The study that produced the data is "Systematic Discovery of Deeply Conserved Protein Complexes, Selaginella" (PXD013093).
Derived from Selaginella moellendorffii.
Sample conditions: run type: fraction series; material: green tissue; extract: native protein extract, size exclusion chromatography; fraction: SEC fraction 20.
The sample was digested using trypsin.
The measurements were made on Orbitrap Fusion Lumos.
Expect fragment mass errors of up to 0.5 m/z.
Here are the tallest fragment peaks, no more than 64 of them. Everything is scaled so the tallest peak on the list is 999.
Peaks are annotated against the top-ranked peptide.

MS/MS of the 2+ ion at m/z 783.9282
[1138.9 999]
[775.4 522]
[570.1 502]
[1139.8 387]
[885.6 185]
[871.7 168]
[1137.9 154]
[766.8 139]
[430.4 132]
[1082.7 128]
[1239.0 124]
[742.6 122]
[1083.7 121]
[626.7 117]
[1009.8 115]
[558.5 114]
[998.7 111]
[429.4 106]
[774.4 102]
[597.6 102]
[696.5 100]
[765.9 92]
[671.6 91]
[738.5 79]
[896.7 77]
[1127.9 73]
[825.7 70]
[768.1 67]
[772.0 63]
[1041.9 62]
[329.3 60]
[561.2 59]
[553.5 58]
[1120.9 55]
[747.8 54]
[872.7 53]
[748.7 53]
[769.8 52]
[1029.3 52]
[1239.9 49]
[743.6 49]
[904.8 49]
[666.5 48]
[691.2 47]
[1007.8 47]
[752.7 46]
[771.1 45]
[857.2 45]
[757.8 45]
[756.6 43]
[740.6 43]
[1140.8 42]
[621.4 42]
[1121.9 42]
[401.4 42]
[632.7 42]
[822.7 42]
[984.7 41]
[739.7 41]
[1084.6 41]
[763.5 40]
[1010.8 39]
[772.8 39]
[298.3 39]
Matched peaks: 329.3 -> y3 | 430.4 -> y4 | 558.5 -> y5 | 671.6 -> y6 | 742.6 -> y7 | 871.7 -> y8 | 984.7 -> y9 | 1041.9 -> y10 | 1138.9 -> y11 | 570.1 -> y11^2+ | 626.7 -> y12^2+ | 691.2 -> y13^2+ | 429.4 -> b4 | 696.5 -> b7 | 825.7 -> b8 | 896.7 -> b9 | 1009.8 -> b10 | 1137.9 -> b11 | 1239.0 -> b12 | 298.3 -> b3-18 | 401.4 -> a4 | 775.4 -> parent-18^2+ | 743.6 -> y7 13C | 872.7 -> y8 13C | 1010.8 -> b10 13C | 1139.8 -> y11 13C | 1239.9 -> b12 13C
Possible peptides:
  VSELPGLEALQTPGR (confident)
Error: +0.3 ppm
Bonds covered: 11 of 14